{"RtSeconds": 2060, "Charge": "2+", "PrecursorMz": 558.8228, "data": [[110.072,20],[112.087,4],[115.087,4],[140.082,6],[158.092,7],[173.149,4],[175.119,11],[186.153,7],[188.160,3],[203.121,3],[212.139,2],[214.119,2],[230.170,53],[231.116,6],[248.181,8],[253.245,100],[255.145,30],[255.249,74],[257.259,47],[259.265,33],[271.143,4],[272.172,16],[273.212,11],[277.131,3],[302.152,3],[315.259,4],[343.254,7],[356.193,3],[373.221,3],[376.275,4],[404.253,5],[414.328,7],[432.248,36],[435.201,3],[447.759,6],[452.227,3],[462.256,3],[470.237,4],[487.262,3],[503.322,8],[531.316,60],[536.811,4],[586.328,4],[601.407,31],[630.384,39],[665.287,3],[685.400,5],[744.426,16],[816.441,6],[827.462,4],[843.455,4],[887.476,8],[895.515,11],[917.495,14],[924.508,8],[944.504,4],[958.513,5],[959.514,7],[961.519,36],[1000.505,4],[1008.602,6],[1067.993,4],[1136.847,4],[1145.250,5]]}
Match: (tmt)-AMVVNTPR [0.99]
PTMs: a TMT 6/10/11-plex tag on the N-terminus
Elemental formula: C45[13C]4H86N13[15N]O13S
Calculated monoisotopic mass: 1115.6324 Da
Precursor error: -1.2 ppm
Neutral mass: 1115.631 Da
Peak labels: 175.119 y1 +R, 272.172 y2 +P, 373.221 y3 +T, 487.262 y4 +N, 586.328 y5 +V, 685.400 y6 +V, 816.441 y7 +M, 432.248 b2 +(tmt)-AM, 531.316 b3 +V, 630.384 b4 +V, 744.426 b5 +N, 158.092 y1-NH3, 255.145 y2-NH3, 356.193 y3-NH3, 470.237 y4-NH3, 827.462 b6-H2O, 273.212 a1, 404.253 a2, 503.322 a3, 112.087 imm R-NH3, 230.170 cleaved tag

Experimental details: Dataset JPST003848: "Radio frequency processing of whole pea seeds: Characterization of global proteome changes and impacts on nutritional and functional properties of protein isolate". The specimen is from Lathyrus oleraceus subsp. oleraceus. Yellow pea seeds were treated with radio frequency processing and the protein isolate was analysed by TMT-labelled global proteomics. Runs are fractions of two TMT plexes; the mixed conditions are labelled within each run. enzyme=trypsin. Instrument = Q Exactive.